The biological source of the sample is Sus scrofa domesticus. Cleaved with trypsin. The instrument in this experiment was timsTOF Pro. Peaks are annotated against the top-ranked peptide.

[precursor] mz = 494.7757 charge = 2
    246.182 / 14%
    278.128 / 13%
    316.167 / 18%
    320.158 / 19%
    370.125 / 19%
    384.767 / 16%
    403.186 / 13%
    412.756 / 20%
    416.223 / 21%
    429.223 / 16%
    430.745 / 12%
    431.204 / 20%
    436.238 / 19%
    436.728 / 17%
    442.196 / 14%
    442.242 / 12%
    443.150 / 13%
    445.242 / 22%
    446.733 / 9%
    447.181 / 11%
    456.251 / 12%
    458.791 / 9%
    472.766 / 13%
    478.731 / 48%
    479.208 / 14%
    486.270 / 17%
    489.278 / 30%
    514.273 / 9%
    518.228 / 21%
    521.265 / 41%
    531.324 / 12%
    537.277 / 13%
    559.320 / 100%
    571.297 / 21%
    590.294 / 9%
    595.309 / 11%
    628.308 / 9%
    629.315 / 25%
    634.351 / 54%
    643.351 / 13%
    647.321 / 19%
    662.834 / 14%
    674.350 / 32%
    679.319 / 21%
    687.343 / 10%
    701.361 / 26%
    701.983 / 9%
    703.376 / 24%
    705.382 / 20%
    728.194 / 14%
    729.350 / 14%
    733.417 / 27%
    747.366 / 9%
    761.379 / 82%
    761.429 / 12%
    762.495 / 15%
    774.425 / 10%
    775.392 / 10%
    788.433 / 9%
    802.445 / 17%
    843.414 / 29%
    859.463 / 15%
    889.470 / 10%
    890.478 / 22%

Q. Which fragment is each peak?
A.
316.167	int PFA
436.238	y8-H2O++
436.728	y8-NH3++
445.242	y8++
486.270	precursor-NH3++
559.320	y5
674.350	b6
761.379	y7
889.470	y8

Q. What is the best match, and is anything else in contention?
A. VKSDPFAPK 0.95